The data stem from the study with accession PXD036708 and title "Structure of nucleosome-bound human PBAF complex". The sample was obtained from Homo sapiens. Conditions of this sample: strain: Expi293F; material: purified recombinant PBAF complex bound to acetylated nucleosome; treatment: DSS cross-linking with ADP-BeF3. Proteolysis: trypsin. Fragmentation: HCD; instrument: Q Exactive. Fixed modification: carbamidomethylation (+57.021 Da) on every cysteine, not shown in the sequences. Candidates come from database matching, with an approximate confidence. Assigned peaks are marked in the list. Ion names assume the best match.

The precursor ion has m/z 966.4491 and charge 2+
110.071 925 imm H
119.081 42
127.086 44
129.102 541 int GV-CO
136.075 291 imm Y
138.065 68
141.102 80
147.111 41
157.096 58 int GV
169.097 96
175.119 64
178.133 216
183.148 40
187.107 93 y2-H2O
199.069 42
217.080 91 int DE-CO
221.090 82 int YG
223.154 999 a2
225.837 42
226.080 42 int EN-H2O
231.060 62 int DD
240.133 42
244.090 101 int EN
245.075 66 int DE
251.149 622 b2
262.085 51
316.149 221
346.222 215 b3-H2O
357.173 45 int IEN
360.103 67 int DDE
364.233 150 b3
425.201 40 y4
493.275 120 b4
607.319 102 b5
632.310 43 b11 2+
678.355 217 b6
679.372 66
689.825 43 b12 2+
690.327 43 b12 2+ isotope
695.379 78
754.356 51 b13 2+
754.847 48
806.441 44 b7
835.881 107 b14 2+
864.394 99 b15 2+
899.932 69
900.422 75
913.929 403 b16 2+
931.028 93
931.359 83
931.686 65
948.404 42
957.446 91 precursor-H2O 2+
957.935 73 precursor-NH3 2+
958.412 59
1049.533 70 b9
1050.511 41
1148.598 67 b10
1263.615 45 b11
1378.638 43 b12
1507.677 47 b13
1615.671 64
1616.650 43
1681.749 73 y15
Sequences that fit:
* HIIENAKQDVDDEYGVS (secure, 99%)
Mods: none
Chemical formula: C82H126N22O32
Theoretical neutral mass: 1930.8908 Da
Mass error: -3.7 ppm
Matched intensity: 77%
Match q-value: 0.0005
Cleavage: one end was not made by the enzyme
Residues the ladder does not order: H1-I2, Q8-D9